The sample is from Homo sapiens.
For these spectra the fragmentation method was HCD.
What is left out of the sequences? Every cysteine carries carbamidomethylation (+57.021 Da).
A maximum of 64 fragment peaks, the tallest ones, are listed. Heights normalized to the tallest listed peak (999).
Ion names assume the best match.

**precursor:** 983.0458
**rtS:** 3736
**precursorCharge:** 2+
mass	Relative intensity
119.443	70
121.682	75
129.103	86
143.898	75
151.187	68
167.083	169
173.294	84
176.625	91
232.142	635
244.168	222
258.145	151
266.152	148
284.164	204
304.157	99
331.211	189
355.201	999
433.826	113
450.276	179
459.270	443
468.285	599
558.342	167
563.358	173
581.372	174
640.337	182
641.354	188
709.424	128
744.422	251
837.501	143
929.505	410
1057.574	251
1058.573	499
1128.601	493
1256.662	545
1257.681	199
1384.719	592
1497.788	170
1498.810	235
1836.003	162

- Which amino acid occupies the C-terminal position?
  Arginine [R].

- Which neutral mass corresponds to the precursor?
  1964.077 Da, found by subtracting 1.00728 from the m/z and multiplying the difference by 2.

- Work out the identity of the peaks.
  {"232.142": "y2 +GR", "331.211": "y3 +V", "459.270": "y4 +Q", "558.342": "y5 +V", "744.422": "y6 +W", "929.505": "y8 +GQ", "1128.601": "y10 +AQ", "1256.662": "y11 +Q", "1384.719": "y12 +Q", "284.164": "b3 +PSV", "355.201": "b4 +A", "468.285": "b5 +L", "581.372": "b6 +L", "709.424": "b7 +Q", "167.083": "b2-H2O", "266.152": "b3-H2O", "450.276": "b5-H2O", "563.358": "b6-H2O", "258.145": "internal-SVA"}

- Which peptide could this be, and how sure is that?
  * PSVALLQQAQGQWVQVGR, probability 99%

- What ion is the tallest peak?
  Ion: b4. m/z: 355.201. Corresponds to the first 4 residues (PSVA), charge 1+.

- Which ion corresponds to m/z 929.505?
  Ion y8 is the peak at m/z 929.505: the last 8 residues (GQWVQVGR), charge 1+.